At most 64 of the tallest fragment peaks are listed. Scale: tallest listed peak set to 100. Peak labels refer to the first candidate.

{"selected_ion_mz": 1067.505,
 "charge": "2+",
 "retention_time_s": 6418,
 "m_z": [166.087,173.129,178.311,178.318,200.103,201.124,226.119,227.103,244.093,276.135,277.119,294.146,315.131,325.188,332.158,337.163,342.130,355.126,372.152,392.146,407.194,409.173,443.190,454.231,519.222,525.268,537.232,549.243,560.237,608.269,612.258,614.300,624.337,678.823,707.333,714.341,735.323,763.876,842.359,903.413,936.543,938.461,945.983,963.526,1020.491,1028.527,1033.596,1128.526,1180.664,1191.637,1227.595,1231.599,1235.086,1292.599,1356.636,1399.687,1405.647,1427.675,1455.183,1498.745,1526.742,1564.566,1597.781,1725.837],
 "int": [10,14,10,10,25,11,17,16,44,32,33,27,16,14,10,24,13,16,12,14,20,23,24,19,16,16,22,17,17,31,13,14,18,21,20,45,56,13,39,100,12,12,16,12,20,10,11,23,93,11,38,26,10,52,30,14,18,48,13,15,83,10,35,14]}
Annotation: 166.087 -> y1 +F, 294.146 -> y2 +Q, 409.173 -> y3 +D, 537.232 -> y4 +Q, 608.269 -> y5 +A, 707.333 -> y6 +V, 1231.599 -> y11, 1399.687 -> y13 +PA, 200.103 -> b2 +AQ, 337.163 -> b3 +H, 549.243 -> b5 +PD, 735.323 -> b6 +W, 903.413 -> b8 +PA, 1128.526 -> b10 +PQ, 1227.595 -> b11 +V, 614.300 -> b11^2, 1356.636 -> b12 +E, 678.823 -> b12^2, 1427.675 -> b13 +A, 714.341 -> b13^2, 1526.742 -> b14 +V, 763.876 -> b14^2, 1597.781 -> b15 +A, 1725.837 -> b16 +Q, 276.135 -> y2-H2O, 277.119 -> y2-NH3, 392.146 -> y3-NH3, 519.222 -> y4-H2O, 1498.745 -> a14, 226.119 -> int PQ, 244.093 -> int QD, 315.131 -> int AQD, 325.188 -> int PQV, 372.152 -> int QDQ, 443.190 -> int AQDQ, 454.231 -> int PQVE, 525.268 -> int PQVEA, 624.337 -> int PQVEAV
Match: AQHPDWPAPQVEAVAQDQF, probability 99%
Modified residues: none; Chemical formula: C96H136N26O30; Calculated mass: 2132.9916 Da; Backbone bonds with an ion: 14 of 18; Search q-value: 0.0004; Measured neutral mass: 2132.995 Da; Peptide ends: one end was not made by the enzyme; Residues whose order the peaks leave open: A1-Q2, P4-D5, P7-A8, P9-Q10

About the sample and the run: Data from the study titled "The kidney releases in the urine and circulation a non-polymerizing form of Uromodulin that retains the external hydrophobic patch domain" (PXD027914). The sample was prepared from Homo sapiens. Sample details: method: Orbitrap Fusion Lumos, chymotrypsin digest, EThcD. Proteins were proteolysed with chymotrypsin. Fragmented using HCD.